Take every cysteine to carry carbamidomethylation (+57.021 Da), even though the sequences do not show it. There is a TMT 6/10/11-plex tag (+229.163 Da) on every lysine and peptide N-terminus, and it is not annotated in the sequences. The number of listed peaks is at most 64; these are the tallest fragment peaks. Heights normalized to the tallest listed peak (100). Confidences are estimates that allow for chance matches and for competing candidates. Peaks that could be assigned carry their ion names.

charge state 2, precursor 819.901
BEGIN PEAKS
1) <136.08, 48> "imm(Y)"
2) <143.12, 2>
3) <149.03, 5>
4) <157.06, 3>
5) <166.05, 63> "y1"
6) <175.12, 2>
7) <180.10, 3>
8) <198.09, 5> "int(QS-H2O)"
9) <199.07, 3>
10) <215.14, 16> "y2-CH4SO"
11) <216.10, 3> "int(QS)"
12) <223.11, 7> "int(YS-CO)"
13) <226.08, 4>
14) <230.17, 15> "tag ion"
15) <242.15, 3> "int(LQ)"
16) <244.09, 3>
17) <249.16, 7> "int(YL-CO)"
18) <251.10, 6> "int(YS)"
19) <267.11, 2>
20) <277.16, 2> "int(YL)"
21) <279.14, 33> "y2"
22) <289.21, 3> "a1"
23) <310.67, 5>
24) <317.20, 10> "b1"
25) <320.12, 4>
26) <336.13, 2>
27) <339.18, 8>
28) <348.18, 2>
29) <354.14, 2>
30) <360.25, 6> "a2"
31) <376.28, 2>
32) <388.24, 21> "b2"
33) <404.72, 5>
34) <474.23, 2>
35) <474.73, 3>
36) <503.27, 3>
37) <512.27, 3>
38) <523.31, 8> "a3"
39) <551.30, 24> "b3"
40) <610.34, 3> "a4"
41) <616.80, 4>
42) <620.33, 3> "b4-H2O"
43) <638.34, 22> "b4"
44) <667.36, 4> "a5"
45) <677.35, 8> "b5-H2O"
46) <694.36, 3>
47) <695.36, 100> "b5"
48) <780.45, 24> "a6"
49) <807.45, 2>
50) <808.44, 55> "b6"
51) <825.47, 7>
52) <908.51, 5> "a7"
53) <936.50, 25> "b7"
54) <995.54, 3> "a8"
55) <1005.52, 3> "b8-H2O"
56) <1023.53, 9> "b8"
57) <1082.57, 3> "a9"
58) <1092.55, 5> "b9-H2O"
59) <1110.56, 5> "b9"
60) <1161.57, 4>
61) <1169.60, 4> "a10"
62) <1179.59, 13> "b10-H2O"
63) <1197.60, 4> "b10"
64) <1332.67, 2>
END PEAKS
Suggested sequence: SAYSGLQSSSYLM(ox)
Assignment confidence: almost certain
Modified residues: oxidation on M13
Elemental formula: C68[13C]4H112N15[15N]O25S
Calculated monoisotopic mass: 1637.7810 Da
Bonds covered: 12 of 12
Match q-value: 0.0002
Protein match: Neurofilament light polypeptide (Nefl, P08551)
Protein positions: 423-435
Taxon: Mus musculus
Specificity: one end was not made by the enzyme
Stretches of unproven order: none

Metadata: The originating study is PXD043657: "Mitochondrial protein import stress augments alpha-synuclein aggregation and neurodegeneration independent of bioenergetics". Source species: Mus musculus. Experimental condition: material: spinal cord, Triton X-100 insoluble fraction; extract: 0.5% Triton X-100 insoluble fraction. The enzyme used for digestion was trypsin. Which instrument? Orbitrap Fusion Lumos.